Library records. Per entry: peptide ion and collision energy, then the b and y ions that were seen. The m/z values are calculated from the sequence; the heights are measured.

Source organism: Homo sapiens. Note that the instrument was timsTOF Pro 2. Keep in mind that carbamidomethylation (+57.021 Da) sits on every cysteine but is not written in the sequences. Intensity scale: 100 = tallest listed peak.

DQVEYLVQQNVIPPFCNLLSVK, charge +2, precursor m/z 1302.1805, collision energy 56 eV
343.161	48	b3
446.297	59	y4
472.204	43	b4
635.267	99	b5
673.424	80	y6
748.351	100	b6
847.420	59	b7
1077.576	33	y9
1174.629	33	y10
1217.580	52	b10
1287.713	54	y11
1316.648	52	b11
1386.781	19	y12

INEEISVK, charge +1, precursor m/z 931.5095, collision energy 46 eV
333.213	100	y3
486.219	90	b4
575.340	59	y5
599.304	84	b5
686.336	54	b6
704.383	66	y6
785.404	87	b7
818.425	46	y7

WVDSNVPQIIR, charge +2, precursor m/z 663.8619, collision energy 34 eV
288.203	38	y2
401.182	13	b3
529.346	21	y4
602.257	32	b5
626.398	100	y5
701.325	34	b6
725.467	16	y6
839.510	52	y7
926.542	36	y8
1041.569	16	y9
1140.637	7	y10

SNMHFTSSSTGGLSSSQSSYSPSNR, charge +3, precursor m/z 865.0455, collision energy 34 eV
449.207	17	y8^2
470.182	33	b4
473.247	15	y4
513.236	21	y9^2
556.752	39	y10^2
560.279	45	y5
569.235	42	b11^2
597.746	34	b12^2
600.268	29	y11^2
617.250	19	b5
643.784	27	y12^2
654.288	50	b13^2
697.804	100	b14^2
700.326	31	y13^2
718.298	32	b6
723.342	21	y6
757.348	27	y15^2
805.330	19	b7
810.374	23	y7
848.865	24	b17^2
851.387	19	y17^2
892.362	28	b8
892.381	28	b18^2
897.406	39	y8
935.897	18	b19^2
979.394	11	b9
1025.465	15	y9
1060.945	15	b21^2
1080.442	17	b10
1112.497	12	y10
1137.463	9	b11
1194.484	14	b12
1199.529	12	y11
1253.549	7	y24^2
1286.561	14	y12
1307.568	14	b13
1394.600	20	b14
1481.633	20	b15

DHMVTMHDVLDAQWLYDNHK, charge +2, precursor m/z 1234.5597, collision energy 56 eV
384.134	63	b3
398.215	66	y3
483.202	40	b4
676.305	31	y5
715.290	51	b6
789.389	100	y6
852.349	58	b7
975.468	40	y7
1066.444	41	b9
1174.564	30	y9
1294.555	34	b11
1501.743	50	y12

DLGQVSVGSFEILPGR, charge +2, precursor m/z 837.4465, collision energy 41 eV
229.118	63	b2
286.140	30	b3
329.193	65	y3
414.198	100	b4
442.277	61	y4
513.267	74	b5
555.361	47	y5
600.299	41	b6
684.404	42	y6
699.367	31	b7
756.389	27	b8
831.472	47	y7
843.421	22	b9
918.504	65	y8
975.526	67	y9
1074.594	27	y10
1119.532	4	b11
1161.626	54	y11
1232.616	32	b12
1260.695	18	y12

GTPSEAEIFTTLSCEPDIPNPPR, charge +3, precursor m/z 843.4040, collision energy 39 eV
369.224	29	y3
453.246	27	y8^2
472.204	21	b5
483.267	16	y4
543.241	32	b6
580.320	100	y5
597.782	59	y10^2
641.298	27	y11^2
672.284	24	b7
693.404	26	y6
697.840	30	y12^2
785.368	37	b8
808.431	15	y7
872.422	39	y15^2
905.484	87	y8
932.436	10	b9
1033.484	15	b10
1034.526	17	y9
1134.531	23	b11
1194.557	18	y10
1281.589	14	y11
1334.647	3	b13

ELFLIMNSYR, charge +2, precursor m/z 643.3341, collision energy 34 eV
390.202	70	b3
503.286	20	b4
539.257	75	y4
670.298	31	y5
747.411	54	b6
783.382	100	y6
896.466	42	y7
1043.534	67	y8

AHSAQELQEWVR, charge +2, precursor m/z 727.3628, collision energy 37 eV
495.231	67	b5
624.274	100	b6
717.368	45	y5
737.358	69	b7
959.495	60	y7
1087.553	60	y8
1158.590	62	y9
1245.622	37	y10